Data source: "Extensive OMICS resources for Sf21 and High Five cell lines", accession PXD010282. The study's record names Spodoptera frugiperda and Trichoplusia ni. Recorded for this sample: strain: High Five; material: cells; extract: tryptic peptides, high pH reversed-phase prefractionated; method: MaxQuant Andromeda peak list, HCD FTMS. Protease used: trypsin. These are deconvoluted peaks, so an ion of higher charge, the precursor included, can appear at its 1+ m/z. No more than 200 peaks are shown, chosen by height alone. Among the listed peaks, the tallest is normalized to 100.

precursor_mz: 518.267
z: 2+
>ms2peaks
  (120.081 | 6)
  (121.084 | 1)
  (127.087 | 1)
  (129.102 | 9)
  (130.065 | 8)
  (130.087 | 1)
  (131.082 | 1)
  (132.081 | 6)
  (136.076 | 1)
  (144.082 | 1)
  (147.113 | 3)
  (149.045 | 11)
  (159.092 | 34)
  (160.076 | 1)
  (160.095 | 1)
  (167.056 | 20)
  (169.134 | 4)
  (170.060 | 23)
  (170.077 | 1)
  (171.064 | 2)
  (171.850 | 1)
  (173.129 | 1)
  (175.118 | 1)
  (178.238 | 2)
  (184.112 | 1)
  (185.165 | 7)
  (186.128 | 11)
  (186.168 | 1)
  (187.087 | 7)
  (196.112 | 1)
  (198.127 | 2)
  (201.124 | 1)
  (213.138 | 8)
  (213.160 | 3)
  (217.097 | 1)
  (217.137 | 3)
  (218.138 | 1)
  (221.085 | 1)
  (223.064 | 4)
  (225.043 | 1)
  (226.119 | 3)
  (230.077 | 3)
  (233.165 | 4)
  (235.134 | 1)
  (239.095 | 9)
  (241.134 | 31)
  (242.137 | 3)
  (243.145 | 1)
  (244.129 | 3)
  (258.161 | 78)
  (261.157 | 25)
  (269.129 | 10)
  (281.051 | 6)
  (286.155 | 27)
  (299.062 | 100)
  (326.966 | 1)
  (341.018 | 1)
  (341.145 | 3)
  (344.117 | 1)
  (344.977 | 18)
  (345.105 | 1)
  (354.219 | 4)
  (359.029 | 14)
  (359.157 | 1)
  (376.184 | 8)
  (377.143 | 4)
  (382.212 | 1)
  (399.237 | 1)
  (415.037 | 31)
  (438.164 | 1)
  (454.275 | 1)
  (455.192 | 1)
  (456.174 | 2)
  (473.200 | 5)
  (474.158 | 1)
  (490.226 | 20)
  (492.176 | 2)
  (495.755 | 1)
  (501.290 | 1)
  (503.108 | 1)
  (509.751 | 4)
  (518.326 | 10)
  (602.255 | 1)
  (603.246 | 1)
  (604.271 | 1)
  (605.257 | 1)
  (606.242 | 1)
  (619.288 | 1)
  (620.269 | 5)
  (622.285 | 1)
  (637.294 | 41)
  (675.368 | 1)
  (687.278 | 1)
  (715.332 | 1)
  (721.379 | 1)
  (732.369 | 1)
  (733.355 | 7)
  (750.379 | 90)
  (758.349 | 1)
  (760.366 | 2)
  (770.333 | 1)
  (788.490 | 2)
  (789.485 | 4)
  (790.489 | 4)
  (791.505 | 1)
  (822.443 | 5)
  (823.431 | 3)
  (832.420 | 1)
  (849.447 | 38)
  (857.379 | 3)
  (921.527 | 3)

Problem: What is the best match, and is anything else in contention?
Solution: WVIFNDNK - 99%

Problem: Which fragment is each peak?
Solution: y6 (750.379), a2 (258.161), y5 (637.294), y7 (849.447), imm. W (159.092), b2 (286.155), y2 (261.157), y4 (490.226), y1-H2O (129.102), y3 (376.184), y6-NH3 (733.355), VI-CO internal (185.165), imm. F (120.081), y4-NH3 (473.200), y5-NH3 (620.269), p-NH3++ (509.751), ND internal (230.077), y2-NH3 (244.129), VI internal (213.160), y1 (147.113), b6-NH3 (758.349), y6-H2O (732.369), VI-CO internal isotope (186.168), y1-NH3 (130.087), y7-NH3 (832.420), y5-H2O (619.288), y2-H2O (243.145), y3-NH3 (359.157), b3 (399.237), imm. W isotope (160.095), imm. F isotope (121.084)

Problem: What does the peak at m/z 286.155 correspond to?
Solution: m/z 286.155 = b2; the first 2 residues (WV), charge 1+.